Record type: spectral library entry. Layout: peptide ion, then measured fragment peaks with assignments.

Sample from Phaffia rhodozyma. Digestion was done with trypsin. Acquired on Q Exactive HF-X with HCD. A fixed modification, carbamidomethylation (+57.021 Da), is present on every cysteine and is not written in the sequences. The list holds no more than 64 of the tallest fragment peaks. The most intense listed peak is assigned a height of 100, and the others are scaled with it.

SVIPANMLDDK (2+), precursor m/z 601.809
[120.081,4%]
[129.102,3%] y1-H2O
[136.076,3%]
[141.102,5%]
[147.113,3%] y1
[159.113,45%] a2
[169.097,5%] b2-H2O
[171.076,8%]
[173.092,33%]
[175.119,3%]
[177.102,3%]
[187.108,70%] b2
[188.103,6%]
[211.144,2%] internal-IP
[243.145,2%]
[246.090,2%] internal-NM
[255.170,5%]
[256.165,3%]
[262.140,14%] y2
[271.140,8%]
[283.140,9%] internal-PAN
[284.160,4%]
[300.191,7%] b3
[338.182,3%]
[341.182,2%]
[355.161,2%]
[371.156,3%]
[375.166,2%]
[377.166,5%] y3
[384.224,2%]
[386.185,3%]
[406.207,2%]
[414.180,9%] internal-PANM
[443.703,2%] y8-NH3++
[452.215,43%] y8++
[460.255,5%]
[490.250,7%] y4
[499.269,3%]
[508.758,6%] y9++
[510.239,2%]
[519.293,3%]
[523.215,2%]
[524.219,2%]
[527.264,7%] internal-PANML
[541.225,11%]
[572.351,8%]
[621.292,5%] y5
[625.266,2%]
[642.291,13%] internal-PANMLD
[685.435,11%]
[713.310,6%]
[714.314,7%]
[718.313,2%] y6-NH3
[735.333,14%] y6
[755.377,2%]
[757.318,9%]
[797.386,2%]
[798.519,21%]
[806.371,16%] y7
[825.378,2%]
[885.415,4%] y8-H2O
[886.400,3%] y8-NH3
[903.423,100%] y8
[1016.507,10%] y9
Est. probability: 99%

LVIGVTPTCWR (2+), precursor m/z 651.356
[110.072,5%]
[120.081,26%]
[129.102,13%]
[130.065,5%]
[130.086,4%]
[136.076,27%]
[145.097,6%]
[147.113,6%]
[159.091,8%] Imm-W
[171.113,13%] internal-IG
[173.092,9%]
[173.128,32%] internal-VT-CO
[175.119,18%] y1
[184.074,6%]
[185.165,92%] a2
[187.144,6%]
[201.123,28%] internal-VT
[207.113,5%]
[213.160,85%] b2
[215.139,6%]
[217.128,5%]
[225.160,7%]
[239.095,5%]
[240.134,4%] internal-GVT-H2O
[242.186,4%]
[244.165,7%]
[258.145,12%] internal-GVT
[270.181,28%] internal-VIG
[284.197,5%]
[326.243,4%] b3
[353.218,10%]
[355.068,5%]
[355.271,6%] a4
[359.028,19%]
[360.167,11%] y5++
[369.249,9%] internal-VIGV
[371.229,13%] internal-IGVT
[377.215,9%]
[383.265,17%] b4
[410.692,8%] y6++
[429.088,5%]
[454.338,5%]
[490.299,5%]
[508.255,6%]
[591.348,8%]
[622.277,5%] y4
[633.314,8%]
[636.313,5%]
[702.303,8%] y5-NH3
[719.329,97%] y5
[723.344,16%]
[760.865,7%]
[761.449,4%]
[776.350,17%]
[803.349,5%] y6-NH3
[820.377,84%] y6
[870.413,21%]
[919.444,20%] y7
[976.466,100%] y8
[1003.503,6%]
[1033.476,14%]
[1034.491,5%]
[1089.550,62%] y9
[1102.576,7%]
Est. probability: 99%

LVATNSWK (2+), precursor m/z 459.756
[115.050,3%]
[120.081,5%]
[124.039,4%]
[129.102,13%] y1-H2O
[130.086,4%] y1-NH3
[131.081,8%]
[136.076,10%]
[141.066,6%]
[147.113,10%] y1
[159.076,15%]
[159.092,3%] Imm-W
[167.055,5%]
[175.119,23%]
[184.072,4%]
[185.165,100%] a2
[188.037,5%]
[205.064,3%]
[213.160,25%] b2
[215.139,4%]
[225.043,5%]
[239.094,6%]
[246.156,4%]
[271.140,4%]
[288.155,3%]
[288.202,11%]
[289.159,5%]
[296.105,3%]
[299.062,5%]
[306.111,4%]
[333.192,14%] y2
[345.151,5%]
[349.187,16%]
[356.156,5%]
[360.711,3%]
[374.167,8%] internal-ATNS
[377.697,12%]
[381.186,4%]
[407.896,3%]
[419.216,7%]
[420.224,9%] y3
[428.221,16%]
[438.234,4%]
[451.266,17%]
[518.282,12%]
[532.250,5%]
[534.265,5%] y4
[542.236,6%]
[543.363,4%]
[544.364,6%]
[573.347,3%]
[588.335,3%]
[614.330,51%]
[624.315,6%]
[635.313,11%] y5
[675.354,4%]
[688.338,8%] y6-H2O
[689.330,3%] y6-NH3
[697.365,15%]
[706.351,85%] y6
[720.415,3%]
[754.388,17%] b7-H2O
[761.367,7%]
[805.420,14%] y7
[818.387,9%]
Est. probability: 99%